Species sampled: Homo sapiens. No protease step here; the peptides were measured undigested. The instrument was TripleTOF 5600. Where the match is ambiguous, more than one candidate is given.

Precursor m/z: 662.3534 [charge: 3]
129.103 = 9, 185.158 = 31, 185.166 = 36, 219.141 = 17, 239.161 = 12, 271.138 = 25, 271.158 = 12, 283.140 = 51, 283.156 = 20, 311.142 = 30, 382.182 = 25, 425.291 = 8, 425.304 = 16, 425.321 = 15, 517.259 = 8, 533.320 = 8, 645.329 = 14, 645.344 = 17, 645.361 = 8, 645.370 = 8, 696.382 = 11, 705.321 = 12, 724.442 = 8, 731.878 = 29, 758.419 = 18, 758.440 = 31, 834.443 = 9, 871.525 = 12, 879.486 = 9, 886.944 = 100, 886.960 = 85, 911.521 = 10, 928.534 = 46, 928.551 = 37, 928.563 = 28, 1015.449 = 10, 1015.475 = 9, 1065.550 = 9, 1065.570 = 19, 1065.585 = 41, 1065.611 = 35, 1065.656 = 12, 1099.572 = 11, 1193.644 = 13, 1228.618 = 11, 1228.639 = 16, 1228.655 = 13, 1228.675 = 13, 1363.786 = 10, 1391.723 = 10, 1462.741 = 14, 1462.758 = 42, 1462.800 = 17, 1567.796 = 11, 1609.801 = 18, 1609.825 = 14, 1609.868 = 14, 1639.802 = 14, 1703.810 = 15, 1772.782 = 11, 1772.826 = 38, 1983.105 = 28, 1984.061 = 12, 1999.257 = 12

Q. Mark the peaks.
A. y5 at 645.344; y6 at 758.440; y7 at 871.525; y8 at 928.534; y9 at 1065.585; y10 at 1228.655; y11 at 1391.723; y11²⁺ at 696.382; y12 at 1462.758; y12²⁺ at 731.878; y13 at 1609.825; y14²⁺ at 886.944; b14²⁺ at 834.443; y8-NH3 at 911.521; a2 at 185.166; YFA internal at 382.182

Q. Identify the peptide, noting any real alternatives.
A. LVYFAYYHGLLGNRLW
Match confidence: 99%

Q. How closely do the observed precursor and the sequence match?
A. Theory gives m/z 662.3526; the error is then +1.2 ppm.